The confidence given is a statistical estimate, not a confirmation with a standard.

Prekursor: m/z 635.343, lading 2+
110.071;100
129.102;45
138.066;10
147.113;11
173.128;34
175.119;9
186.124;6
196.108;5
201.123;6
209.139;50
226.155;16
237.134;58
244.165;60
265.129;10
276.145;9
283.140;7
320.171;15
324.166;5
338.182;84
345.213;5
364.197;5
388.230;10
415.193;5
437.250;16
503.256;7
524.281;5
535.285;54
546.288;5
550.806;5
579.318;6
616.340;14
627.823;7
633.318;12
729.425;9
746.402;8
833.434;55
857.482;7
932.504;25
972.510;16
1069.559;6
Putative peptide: TVHVSLSGGSTPK
Confidence in the match: 0.99
Close rivals: -
PTMs: none
Molecular formula: C54H92N16O19
Backbone bonds with an ion: 9 of 12
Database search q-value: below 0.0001
From protein: 6-phosphogluconolactonase (pgl, B6ERV6)
Residues: 30-42
Neutral mass: 1268.671 Da
Peak labels: 110.071 (immonium H) | 129.102 (y1-H2O) | 147.113 (y1) | 173.128 (a2) | 201.123 (b2) | 209.139 (int VH-CO) | 226.155 (y2-H2O) | 237.134 (int VH) | 244.165 (y2) | 320.171 (b3-H2O) | 324.166 (int HVS) | 338.182 (b3) | 345.213 (y3) | 437.250 (b4) | 524.281 (b5) | 535.285 (y11(2+)) | 546.288 (y6) | 633.318 (y7) | 746.402 (y8) | 833.434 (y9) | 932.504 (y10) | 1069.559 (y11)
Likely co-fragmented peptide: NGKDQIIDNVR, 2+, precursor 636.34. Ions: 175.119 (y1) | 388.230 (y3) | 415.193 (b4) | 503.256 (y4) | 616.340 (y5) | 729.425 (y6) | 857.482 (y7) | 972.510 (y8)

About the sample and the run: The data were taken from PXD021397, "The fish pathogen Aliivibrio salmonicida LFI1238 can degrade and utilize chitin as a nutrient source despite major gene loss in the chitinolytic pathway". The sample was obtained from Aliivibrio salmonicida LFI1238. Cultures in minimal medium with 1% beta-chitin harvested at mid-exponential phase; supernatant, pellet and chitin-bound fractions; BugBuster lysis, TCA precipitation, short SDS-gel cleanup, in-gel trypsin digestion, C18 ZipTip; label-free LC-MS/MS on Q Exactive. Experimental condition: strain: LFI1238; medium: minimal medium with 1% beta-chitin as sole carbon source; time: mid-exponential phase. Proteins were digested with trypsin. Mass spectrometer Q Exactive, fragmentation HCD.